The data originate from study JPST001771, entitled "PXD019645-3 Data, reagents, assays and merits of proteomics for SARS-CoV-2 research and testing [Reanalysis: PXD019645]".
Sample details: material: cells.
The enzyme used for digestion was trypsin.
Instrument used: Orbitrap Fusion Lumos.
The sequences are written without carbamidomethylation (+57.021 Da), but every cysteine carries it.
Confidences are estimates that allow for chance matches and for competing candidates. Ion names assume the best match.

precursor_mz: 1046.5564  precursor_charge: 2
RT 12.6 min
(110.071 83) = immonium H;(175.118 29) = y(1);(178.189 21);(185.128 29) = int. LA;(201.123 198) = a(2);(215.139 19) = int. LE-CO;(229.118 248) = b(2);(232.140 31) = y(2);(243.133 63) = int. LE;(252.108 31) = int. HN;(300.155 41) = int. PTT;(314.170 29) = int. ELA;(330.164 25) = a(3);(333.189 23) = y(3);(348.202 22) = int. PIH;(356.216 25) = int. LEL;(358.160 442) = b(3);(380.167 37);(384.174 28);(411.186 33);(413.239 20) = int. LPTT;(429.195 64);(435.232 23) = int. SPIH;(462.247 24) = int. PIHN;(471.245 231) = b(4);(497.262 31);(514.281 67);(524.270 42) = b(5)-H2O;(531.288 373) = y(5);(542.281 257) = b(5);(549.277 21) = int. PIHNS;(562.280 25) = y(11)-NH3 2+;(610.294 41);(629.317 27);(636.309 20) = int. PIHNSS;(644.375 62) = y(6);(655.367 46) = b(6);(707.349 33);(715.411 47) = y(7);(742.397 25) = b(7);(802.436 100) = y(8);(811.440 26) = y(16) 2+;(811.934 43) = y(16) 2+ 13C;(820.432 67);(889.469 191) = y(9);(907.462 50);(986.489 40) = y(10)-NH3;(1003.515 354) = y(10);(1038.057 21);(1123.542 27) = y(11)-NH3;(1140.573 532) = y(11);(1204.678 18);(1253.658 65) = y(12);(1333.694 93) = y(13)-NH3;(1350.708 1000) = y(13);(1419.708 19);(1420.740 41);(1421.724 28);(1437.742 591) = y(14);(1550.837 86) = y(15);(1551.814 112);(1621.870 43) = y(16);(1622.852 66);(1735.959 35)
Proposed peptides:
  DLELALSPIHNSSALPTTGR [99%]
Bonds covered: 17 of 19